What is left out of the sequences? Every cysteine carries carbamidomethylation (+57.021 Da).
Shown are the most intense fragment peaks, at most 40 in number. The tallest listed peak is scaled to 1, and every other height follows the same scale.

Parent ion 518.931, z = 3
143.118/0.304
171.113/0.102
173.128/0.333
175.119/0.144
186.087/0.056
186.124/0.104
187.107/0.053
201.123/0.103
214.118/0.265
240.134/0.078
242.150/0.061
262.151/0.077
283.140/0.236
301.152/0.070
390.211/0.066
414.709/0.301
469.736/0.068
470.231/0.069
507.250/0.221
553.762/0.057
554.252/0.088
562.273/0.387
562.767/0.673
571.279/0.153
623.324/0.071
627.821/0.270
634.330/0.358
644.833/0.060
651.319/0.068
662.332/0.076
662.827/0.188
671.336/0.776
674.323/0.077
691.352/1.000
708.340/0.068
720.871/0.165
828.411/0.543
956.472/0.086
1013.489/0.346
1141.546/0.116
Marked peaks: int(SL-CO) at 173.128, y1 at 175.119, int(QG) at 186.087, a2 at 186.124, int(VS) at 187.107, int(SL) at 201.123, b2 at 214.118, int(LQ) at 242.150, y2 at 262.151, b3-H2O at 283.140, b3 at 301.152, y3 at 390.211, y7 2+ at 414.709, y8-H2O 2+ at 469.736, y9 2+ at 507.250, y10-H2O 2+ at 562.273, y10-NH3 2+ at 562.767, y10 2+ at 571.279, y11 2+ at 627.821, y5 at 634.330, y12-H2O 2+ at 662.332, y12-NH3 2+ at 662.827, y12 2+ at 671.336, y6-NH3 at 674.323, y6 at 691.352, y13 2+ at 720.871, y7 at 828.411, y8 at 956.472, y9 at 1013.489, y10 at 1141.546
First choice: (carb)-AVSLQGQHGPFQSR - very likely
Mods: carbamylation on the N-terminus | Formula: C66H103N23O21 | Theoretical neutral mass: 1553.7699 Da | Matched intensity: 88% | Cleavages seen: 12 of 13

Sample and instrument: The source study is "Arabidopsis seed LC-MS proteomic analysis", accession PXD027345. The biological material was derived from Arabidopsis thaliana. Sample conditions: strain: Columbia-0; material: germinating seeds; genotype: wild type; extract: total protein, chloroform/methanol precipitation, tryptic digest. The digestion used trypsin. Which instrument and fragmentation? Q Exactive HF and HCD.